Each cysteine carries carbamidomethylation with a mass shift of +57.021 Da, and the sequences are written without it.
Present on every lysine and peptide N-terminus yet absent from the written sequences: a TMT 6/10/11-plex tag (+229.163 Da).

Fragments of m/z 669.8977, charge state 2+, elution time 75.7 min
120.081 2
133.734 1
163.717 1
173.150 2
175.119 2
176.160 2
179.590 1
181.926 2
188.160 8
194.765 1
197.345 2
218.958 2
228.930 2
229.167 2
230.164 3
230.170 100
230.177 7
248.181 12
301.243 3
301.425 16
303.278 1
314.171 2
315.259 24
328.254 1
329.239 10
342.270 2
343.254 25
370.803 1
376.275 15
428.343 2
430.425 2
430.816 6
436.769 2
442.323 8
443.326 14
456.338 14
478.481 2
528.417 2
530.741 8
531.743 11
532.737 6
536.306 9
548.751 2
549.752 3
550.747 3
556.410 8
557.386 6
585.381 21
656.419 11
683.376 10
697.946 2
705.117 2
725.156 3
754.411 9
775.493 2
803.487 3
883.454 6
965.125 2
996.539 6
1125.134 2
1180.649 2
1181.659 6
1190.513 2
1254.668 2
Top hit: ILEAFCK (firm)
Modified residues: only the fixed ones
Chemical formula: C56[13C]8H105N11[15N]2O15S
Share of listed intensity explained: 59%
Bond coverage: 6 of 6
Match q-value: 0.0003
Protein: Plexin-D1 (Plxnd1, Q3UH93)
Organism: Mus musculus
Measured neutral mass: 1337.781 Da
Stretches of unproven order: none
Fragment ions: 376.28 (y1) | 536.31 (y2) | 683.38 (y3) | 754.41 (y4) | 883.45 (y5) | 996.54 (y6) | 343.25 (b1) | 456.34 (b2) | 585.38 (b3) | 656.42 (b4) | 803.49 (b5) | 315.26 (a1) | 428.34 (a2) | 557.39 (a3) | 775.49 (a5) | 314.17 (LEA internal) | 120.08 (Imm-F) | 230.17 (whole tag)

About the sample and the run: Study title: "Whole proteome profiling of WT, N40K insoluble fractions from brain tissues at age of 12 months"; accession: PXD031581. The sample was taken from Mus musculus. Experimental condition: run type: fraction series; material: hippocampus; time: 12 months of age; extract: RIPA-insoluble fraction (8 M urea, 2% SDS); tmt mix: wild type and N40K transgenic; fraction: 32. Protease for the digest: trypsin. The instrument in this experiment was Q Exactive HF; ions were fragmented by HCD.